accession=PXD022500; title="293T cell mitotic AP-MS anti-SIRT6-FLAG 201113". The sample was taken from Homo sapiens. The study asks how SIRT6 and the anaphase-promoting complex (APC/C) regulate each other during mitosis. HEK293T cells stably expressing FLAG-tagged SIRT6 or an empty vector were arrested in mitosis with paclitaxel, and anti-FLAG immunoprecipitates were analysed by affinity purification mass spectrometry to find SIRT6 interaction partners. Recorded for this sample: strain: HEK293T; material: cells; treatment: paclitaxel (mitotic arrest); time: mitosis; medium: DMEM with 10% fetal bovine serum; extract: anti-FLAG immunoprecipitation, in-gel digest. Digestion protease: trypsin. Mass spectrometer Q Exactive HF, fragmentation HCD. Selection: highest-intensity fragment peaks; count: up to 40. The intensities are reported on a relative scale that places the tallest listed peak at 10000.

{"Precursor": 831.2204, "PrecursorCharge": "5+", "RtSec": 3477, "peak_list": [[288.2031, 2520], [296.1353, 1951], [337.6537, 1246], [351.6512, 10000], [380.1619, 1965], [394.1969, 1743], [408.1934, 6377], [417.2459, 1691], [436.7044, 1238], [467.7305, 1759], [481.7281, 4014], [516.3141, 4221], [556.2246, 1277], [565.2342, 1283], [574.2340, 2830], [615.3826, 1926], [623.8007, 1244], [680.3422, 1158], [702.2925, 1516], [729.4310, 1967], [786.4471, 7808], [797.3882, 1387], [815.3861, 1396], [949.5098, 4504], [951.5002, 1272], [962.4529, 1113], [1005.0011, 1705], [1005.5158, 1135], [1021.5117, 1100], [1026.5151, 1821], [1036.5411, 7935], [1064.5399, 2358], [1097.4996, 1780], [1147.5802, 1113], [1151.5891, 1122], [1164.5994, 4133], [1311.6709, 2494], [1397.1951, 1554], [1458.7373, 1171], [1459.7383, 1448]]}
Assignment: HPDSHQLFIGNLPHEVDK(+57.02)SELKDFFQSYGNVVELR
Confidence in the match: 15%
Other contenders: HPDSHQLFIGNLPHEVDKSELK(+57.02)DFFQSYGNVVELR (15%); HPDSHQLFIGNLPH(+57.02)EVDKSELKDFFQSYGNVVELR (10%); HPDSHQLFIGNLPHEVD(+57.02)KSELKDFFQSYGNVVELR (5%); none of these (55%)
Too few site-determining ions to place the modification firmly.
Observed mass: 4151.066 Da
Peak identities under the best match:
- b6(2+), 351.6512
- y9, 1036.5411
- y7, 786.4471
- b7(2+), 408.1934
- y8, 949.5098
- y4, 516.3141
- y10, 1164.5994
- b8(2+), 481.7281
- b5, 574.2340
- y2, 288.2031
- y11, 1311.6709
- y6, 729.4310
- y5, 615.3826
- y26(3+), 1026.5151
- y3, 417.2459
- y23(2+), 1397.1951
- b6, 702.2925
- y12 isotope, 1459.7383
- b7, 815.3861
- internal PDSHQ, 565.2342
- b5-H2O, 556.2246
- b11(2+), 623.8007
- y12, 1458.7373
- b12(2+), 680.3422
- y10-NH3, 1147.5802
- b8, 962.4529